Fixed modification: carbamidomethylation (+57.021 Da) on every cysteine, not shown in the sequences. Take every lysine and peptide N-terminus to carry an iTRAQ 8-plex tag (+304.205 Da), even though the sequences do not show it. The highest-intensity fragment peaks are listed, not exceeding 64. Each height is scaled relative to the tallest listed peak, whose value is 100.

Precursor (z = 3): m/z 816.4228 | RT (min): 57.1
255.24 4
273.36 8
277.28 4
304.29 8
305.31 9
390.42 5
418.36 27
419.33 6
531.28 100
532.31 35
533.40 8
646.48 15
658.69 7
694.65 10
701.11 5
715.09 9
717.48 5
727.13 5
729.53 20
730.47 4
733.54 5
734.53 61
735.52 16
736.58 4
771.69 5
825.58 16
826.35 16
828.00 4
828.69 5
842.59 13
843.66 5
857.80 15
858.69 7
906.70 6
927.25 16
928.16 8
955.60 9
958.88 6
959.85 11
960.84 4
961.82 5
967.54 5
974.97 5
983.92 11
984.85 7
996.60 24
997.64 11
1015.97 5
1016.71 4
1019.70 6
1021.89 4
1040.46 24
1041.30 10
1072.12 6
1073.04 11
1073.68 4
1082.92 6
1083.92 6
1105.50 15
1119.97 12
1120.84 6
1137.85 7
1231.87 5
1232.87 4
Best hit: LNSDFDRYLLLM[+15.9949]DLQDR [0.99]
Intensity explained: 48%
Bond coverage: 8 of 16
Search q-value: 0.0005
Residues whose order the peaks leave open: L1-D4, F5-D6, R7-Y8, L14-R17
Marked peaks: 273.36 y2-NH3 | 390.42 a1 | 418.36 y3 or b1 | 531.28 y4 | 532.31 y4 13C | 646.48 y5 | 658.69 b8++ | 715.09 b9++ | 734.53 b4 | 735.52 b4 13C | 771.69 b10++ | 828.00 b11++ | 857.80 y13++ | 996.60 b6 | 997.64 b6 13C | 1019.70 y8

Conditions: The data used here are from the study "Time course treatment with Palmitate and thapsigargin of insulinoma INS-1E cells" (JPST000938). The sample derives from Rattus rattus. Sample details: material: INS-1E insulinoma cells; strain: INS-1E. The digestion used trypsin. Run on LTQ Orbitrap Velos, fragmented with CID. The fragment scans are low resolution (about ±0.5 m/z).